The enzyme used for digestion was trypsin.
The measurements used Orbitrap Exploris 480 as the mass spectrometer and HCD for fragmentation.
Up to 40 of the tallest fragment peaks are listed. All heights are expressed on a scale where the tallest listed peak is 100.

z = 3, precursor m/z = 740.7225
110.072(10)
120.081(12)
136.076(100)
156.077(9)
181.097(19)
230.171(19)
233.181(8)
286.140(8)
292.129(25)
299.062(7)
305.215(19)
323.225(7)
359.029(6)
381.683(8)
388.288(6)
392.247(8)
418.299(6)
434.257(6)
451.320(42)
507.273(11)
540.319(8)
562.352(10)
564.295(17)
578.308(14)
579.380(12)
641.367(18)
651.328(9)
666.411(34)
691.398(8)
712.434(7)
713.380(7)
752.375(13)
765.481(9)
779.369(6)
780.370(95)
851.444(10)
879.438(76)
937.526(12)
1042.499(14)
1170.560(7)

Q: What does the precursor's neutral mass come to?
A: Taking the proton mass 1.00728 off the m/z and then multiplying by 3 gives 2219.146 Da.

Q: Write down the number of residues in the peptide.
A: The peptide is 15 residues long.

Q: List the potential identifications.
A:
- (+304.21)-SGDSEVYQLGDVSQK(+304.21) [0.99]

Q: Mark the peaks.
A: 136.076 = Imm-Y, 286.140 = int LGD, 292.129 = int YQ, 305.215 = tag ion, 392.247 = b1, 451.320 = y1, 562.352 = y2-NH3, 564.295 = b3, 579.380 = y2, 651.328 = b4, 666.411 = y3, 752.375 = a5, 765.481 = y4, 780.370 = b5, 851.444 = a6, 879.438 = b6, 937.526 = y6, 1042.499 = b7, 1170.560 = b8

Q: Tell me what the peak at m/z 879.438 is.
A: The peak at m/z 879.438 comes from b6, that is, the first 6 residues (SGDSEV), charge 1+.

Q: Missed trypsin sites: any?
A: No.

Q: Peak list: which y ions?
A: y1, y2, y3, y4 and y6.

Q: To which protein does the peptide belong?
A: Single-stranded DNA-binding protein, mitochondrial (SSBP1, Q04837), residues 67 to 81.